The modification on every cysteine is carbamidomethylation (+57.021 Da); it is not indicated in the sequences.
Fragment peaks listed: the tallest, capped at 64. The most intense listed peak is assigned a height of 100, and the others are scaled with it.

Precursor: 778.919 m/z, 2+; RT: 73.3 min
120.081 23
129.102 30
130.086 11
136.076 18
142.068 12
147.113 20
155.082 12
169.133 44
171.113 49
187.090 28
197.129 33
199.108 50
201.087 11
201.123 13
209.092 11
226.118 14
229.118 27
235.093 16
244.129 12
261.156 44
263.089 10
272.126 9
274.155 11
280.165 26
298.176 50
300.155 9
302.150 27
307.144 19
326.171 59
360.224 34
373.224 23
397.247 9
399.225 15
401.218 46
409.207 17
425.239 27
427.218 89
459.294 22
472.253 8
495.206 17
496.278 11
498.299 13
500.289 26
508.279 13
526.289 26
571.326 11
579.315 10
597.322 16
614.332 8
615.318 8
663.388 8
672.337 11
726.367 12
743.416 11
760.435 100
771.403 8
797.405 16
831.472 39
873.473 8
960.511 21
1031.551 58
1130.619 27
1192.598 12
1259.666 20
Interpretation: TPVEVAEAPGFVVNK - almost certain
Molecular formula: C71H113N17O22; Matched intensity: 83%; Bonds covered: 12 of 14; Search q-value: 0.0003; Order taken from the database: T1-P2, G10-F11
Peak annotations:
120.081 23 immonium F
129.102 30 y1-18
130.086 11 y1-17
136.076 18 ?
142.068 12 ?
147.113 20 y1
155.082 12 int PG
169.133 44 int PV-28
171.113 49 a2
187.090 28 ?
197.129 33 int PV
199.108 50 b2
201.087 11 int AE
201.123 13 int VE-28
209.092 11 ?
226.118 14 int APG
229.118 27 int VE
235.093 16 ?
244.129 12 y2-17
261.156 44 y2
263.089 10 ?
272.126 9 int AEA
274.155 11 ?
280.165 26 b3-18
298.176 50 b3
300.155 9 int EVA
302.150 27 int PGF
307.144 19 ?
326.171 59 int PVE
360.224 34 y3
373.224 23 ?
397.247 9 ?
399.225 15 a4
401.218 46 int PGFV
409.207 17 b4-18
425.239 27 int PVEV
427.218 89 b4
459.294 22 y4
472.253 8 ?
495.206 17 ?
496.278 11 int PVEVA
498.299 13 ?
500.289 26 int PGFVV
508.279 13 b5-18
526.289 26 b5
571.326 11 ?
579.315 10 b6-18
597.322 16 b6
614.332 8 int PGFVVN
615.318 8 ?
663.388 8 y6
672.337 11 ?
726.367 12 b7
743.416 11 y7-17
760.435 100 y7
771.403 8 ?
797.405 16 b8
831.472 39 y8
873.473 8 ?
960.511 21 y9
1031.551 58 y10
1130.619 27 y11
1192.598 12 ?
1259.666 20 y12

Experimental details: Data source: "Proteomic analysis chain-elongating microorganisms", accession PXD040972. Recorded for this sample: organism: Clostridium kluyveri-dominated enrichment culture; material: cell pellet; medium: mineral medium. Digestion: trypsin. Spectra from Q Exactive, fragmentation method HCD.